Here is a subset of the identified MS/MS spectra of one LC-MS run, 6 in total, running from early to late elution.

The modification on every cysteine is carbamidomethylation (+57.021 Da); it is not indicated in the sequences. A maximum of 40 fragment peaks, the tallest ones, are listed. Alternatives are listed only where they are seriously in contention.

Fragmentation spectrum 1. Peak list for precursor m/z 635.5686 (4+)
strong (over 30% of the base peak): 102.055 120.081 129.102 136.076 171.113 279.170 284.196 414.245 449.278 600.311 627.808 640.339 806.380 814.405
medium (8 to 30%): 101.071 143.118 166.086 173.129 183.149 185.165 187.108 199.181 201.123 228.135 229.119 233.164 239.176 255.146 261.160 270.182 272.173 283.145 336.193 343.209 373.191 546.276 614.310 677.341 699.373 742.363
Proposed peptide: VQKHPDADSLYVEEIDVGEAAPR isolated at M+1 (99%)
PTMs: none
Share of listed intensity explained: 38%
Backbone bonds with an ion: 11 of 22
Peak annotations: 101.071 (Imm-Q) | 102.055 (Imm-E) | 136.076 (Imm-Y) | 228.135 (b2) | 255.146 (y2-NH3) | 272.173 (y2) | 343.209 (y3) | 414.245 (y4) | 546.276 (b10^2) | 600.311 (y6) | 627.808 (b11^2) | 677.341 (b12^2) | 699.373 (y7) | 806.380 (b14^2) | 814.405 (y8)

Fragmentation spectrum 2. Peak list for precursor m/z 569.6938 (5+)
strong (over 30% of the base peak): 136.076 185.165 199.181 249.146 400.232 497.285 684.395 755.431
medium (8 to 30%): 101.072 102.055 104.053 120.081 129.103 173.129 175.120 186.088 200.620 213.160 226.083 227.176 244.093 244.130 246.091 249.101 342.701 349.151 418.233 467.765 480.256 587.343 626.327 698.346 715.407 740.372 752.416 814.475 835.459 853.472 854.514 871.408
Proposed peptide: VINEQNISESKVALVYGQMNEPPGAR isolated at M+1 (90%)
PTMs: none
Share of listed intensity explained: 60%
Backbone bonds with an ion: 8 of 25
Source protein: ATP synthase subunit beta, chloroplastic (atpB, P06284)
Peak annotations: 101.072 (Imm-Q) | 102.055 (Imm-E) | 104.053 (Imm-M) | 136.076 (Imm-Y) | 175.120 (y1) | 185.165 (a2) | 186.088 (int(GQ)) | 200.620 (y4^2) | 213.160 (b2) | 226.083 (int(NE-H2O)) | 244.093 (int(NE)) | 246.091 (int(MN)) | 249.146 (y5^2) | 349.151 (int(YGQ)) | 400.232 (y4) | 480.256 (y5-NH3) | 497.285 (y5) | 626.327 (y6) | 698.346 (b6) | 740.372 (y7) | 871.408 (y8)

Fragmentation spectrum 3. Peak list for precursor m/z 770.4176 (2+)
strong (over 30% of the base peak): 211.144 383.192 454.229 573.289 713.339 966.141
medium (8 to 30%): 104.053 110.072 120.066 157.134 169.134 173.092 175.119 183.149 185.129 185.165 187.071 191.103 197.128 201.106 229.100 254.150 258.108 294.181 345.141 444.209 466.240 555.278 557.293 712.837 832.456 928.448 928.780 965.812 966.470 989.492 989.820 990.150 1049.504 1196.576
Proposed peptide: VIDTGAPLTVPVGEAT (90%)
PTMs: none
Precursor error: +0.9 ppm
Share of listed intensity explained: 36%
Backbone bonds with an ion: 4 of 15
Source protein: ATP synthase subunit beta, chloroplastic (atpB, P06284)
Termini: one end was not made by the enzyme
Peak annotations: 120.066 (y1) | 173.092 (y2-H2O) | 185.165 (a2) | 191.103 (y2) | 254.150 (int(PVG)) | 258.108 (int(GEA)) | 345.141 (int(DTGA)) | 383.192 (int(PVGE)) | 454.229 (int(PVGEA)) | 555.278 (y6-H2O) | 557.293 (b6) | 573.289 (y6)

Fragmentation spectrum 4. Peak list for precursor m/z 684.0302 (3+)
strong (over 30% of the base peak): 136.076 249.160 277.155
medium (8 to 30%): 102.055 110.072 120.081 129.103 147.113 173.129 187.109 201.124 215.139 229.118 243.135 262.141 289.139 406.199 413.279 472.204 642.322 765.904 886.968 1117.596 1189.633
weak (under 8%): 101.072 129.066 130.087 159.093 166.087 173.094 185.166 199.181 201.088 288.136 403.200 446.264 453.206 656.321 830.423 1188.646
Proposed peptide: YILENDLATEAELKAIDK isolated at M+1 (90%)
PTMs: none
Share of listed intensity explained: 69%
Backbone bonds with an ion: 7 of 17
Source protein: Pyruvate dehydrogenase E1 component subunit alpha (AXG93_1052s1020, A0A176VU04)
Peak annotations: 102.055 (Imm-E) | 129.103 (y1-H2O) | 130.087 (y1-NH3) | 136.076 (Imm-Y) | 147.113 (y1) | 173.094 (int(AT)) | 201.088 (int(EA)) | 201.124 (int(DL-CO)) | 215.139 (int(LE-CO)) | 229.118 (int(DL)) | 243.135 (int(LE)) | 249.160 (a2) | 262.141 (y2) | 277.155 (b2) | 446.264 (y4) | 472.204 (int(LEND)) | 765.904 (y14^2) | 830.423 (y15^2) | 886.968 (y16^2) | 1188.646 (y11)

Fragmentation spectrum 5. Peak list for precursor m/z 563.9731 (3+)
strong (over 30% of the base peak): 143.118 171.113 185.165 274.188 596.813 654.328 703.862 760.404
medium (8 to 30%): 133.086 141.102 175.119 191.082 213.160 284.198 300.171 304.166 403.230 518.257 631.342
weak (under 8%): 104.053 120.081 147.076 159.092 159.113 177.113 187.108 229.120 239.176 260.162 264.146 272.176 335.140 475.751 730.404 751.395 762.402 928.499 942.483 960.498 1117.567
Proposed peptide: AVLVDLEPTVIDEVR, carrying a sodium ion in place of a proton (+21.982 Da) at an undetermined site (90%)
Source protein: Tubulin alpha chain (AXG93_2953s1050, A0A176WM50)
Peak annotations: 143.118 (a2) | 171.113 (b2) | 175.119 (y1) | 185.165 (int(VL-CO)) | 213.160 (int(VL)) | 229.120 (int(DL)) | 274.188 (y2) | 284.198 (b3) | 403.230 (y3) | 518.257 (y4) | 596.813 (y10^2) | 631.342 (y5) | 654.328 (y11^2) | 703.862 (y12^2) | 730.404 (y6) | 751.395 (y13-H2O^2) | 760.404 (y13^2) | 762.402 (b7) | 942.483 (b9-H2O) | 960.498 (b9)

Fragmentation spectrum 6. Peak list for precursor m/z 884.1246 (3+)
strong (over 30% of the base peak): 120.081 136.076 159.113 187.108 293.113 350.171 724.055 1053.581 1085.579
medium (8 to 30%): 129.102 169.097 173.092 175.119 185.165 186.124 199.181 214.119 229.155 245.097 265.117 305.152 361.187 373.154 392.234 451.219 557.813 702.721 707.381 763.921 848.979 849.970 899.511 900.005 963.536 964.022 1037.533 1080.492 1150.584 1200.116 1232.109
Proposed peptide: SVYEPM[Oxidation]QTGLIAIDSMIPIGRGQR isolated at M+2 (90%)
PTMs: oxidation on M6
Share of listed intensity explained: 62%
Backbone bonds with an ion: 11 of 23
Source protein: ATP synthase subunit alpha, chloroplastic (atpA, P06283)
Peak annotations: 136.076 (Imm-Y) | 159.113 (a2) | 169.097 (b2-H2O) | 175.119 (y1) | 187.108 (b2) | 245.097 (int(PM[Oxidation])) | 265.117 (int(YE-CO)) | 293.113 (int(YE)) | 350.171 (b3) | 373.154 (int(PM[Oxidation]Q)) | 392.234 (y7^2) | 557.813 (y10^2) | 707.381 (y13^2) | 763.921 (y14^2) | 848.979 (y16^2) | 899.511 (y17^2) | 900.005 (y17^2 isotope) | 963.536 (y18^2) | 1053.581 (y20-CH4SO^2) | 1085.579 (y20^2)

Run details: Biological source: Marchantia polymorpha. Protease: trypsin. For these measurements the instrument was Q Exactive and fragmentation was done by HCD.